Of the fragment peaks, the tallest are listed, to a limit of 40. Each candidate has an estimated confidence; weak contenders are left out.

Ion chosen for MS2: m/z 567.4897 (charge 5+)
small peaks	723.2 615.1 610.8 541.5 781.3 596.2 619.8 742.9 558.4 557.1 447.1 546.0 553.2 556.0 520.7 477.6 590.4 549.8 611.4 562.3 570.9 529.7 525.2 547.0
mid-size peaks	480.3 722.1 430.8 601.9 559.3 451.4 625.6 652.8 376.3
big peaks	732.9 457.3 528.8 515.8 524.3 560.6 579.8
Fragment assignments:
376.3 → y1
447.1 → y2
430.8 → y5^2+
480.3 → y6^2+
515.8 → y7^2+
579.8 → y8^2+
457.3 → y10^3+
722.1 → b4
732.9 → b10^2+
781.3 → b11^2+
Candidate sequences:
#1 (+229.16)-TYIDPHTYEDPNQAVHEFAK(+229.16) (prob. 99%)
Mods: a TMT 6/10/11-plex tag on the N-terminus and a TMT 6/10/11-plex tag on K20
Formula: C123[13C]8H191N29[15N]2O39
Calculated mass: 2832.4125 Da
Mass error: -0.1 ppm
Explained intensity: 55%
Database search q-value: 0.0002
Protein's organism: Mus musculus
Precursor neutral mass: 2832.412 Da

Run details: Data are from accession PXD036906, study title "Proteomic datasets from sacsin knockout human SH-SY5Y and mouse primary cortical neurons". Sample source (organism): Mus musculus. Enzyme: trypsin. Fragmentation technique: CID. MS2 resolution: low (0.5 m/z tolerance).